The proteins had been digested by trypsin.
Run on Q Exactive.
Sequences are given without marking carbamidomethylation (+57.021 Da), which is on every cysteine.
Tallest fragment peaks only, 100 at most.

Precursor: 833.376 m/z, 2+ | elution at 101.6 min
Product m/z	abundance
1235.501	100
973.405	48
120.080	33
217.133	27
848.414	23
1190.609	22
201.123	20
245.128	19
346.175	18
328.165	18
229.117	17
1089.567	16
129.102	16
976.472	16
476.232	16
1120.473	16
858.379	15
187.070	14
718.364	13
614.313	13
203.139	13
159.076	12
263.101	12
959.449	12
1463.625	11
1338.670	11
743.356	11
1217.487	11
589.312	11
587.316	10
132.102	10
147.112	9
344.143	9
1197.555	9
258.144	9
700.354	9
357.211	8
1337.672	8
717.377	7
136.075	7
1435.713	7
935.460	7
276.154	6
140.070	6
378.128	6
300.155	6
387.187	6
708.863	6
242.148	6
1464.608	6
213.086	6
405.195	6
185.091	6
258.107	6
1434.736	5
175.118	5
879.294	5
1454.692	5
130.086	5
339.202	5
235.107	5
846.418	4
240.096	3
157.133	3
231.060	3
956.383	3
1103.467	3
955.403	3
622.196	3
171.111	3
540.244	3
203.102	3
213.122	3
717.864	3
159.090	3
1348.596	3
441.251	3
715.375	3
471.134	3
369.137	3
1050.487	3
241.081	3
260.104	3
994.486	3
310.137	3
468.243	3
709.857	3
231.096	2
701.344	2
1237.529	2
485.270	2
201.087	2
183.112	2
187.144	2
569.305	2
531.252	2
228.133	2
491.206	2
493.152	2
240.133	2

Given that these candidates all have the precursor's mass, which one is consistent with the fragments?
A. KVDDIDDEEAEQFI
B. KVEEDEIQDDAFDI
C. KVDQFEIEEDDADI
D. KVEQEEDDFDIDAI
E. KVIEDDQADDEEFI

Chosen: D (KVEQEEDDFDIDAI).

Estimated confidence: 0.98
Explained peaks: 1235.501 b10 | 973.405 b8 | 120.080 imm F | 1120.473 b9 | 858.379 b7 | 614.313 b5 | 203.139 y2 | 1463.625 b12 | 743.356 b6 | 1217.487 b10-H2O | 132.102 y1 | 344.143 DID internal | 357.211 b3 | 378.128 DDF internal | 300.155 y3-H2O | 339.202 b3-H2O | 956.383 b8-NH3 | 955.403 b8-H2O | 1348.596 b11 | 468.243 b4-NH3 | 485.270 b4 | 493.152 DDFD internal
Looks chimeric with: ETPFTLQMQIAEEK/2 at m/z 832.91, with 147.112 y1 | 231.096 b2 | 276.154 y2 | 405.195 y3 | 476.232 y4 | 717.377 y6 | 848.414 y7 | 976.472 y8 | 1190.609 y10 | 1337.672 y11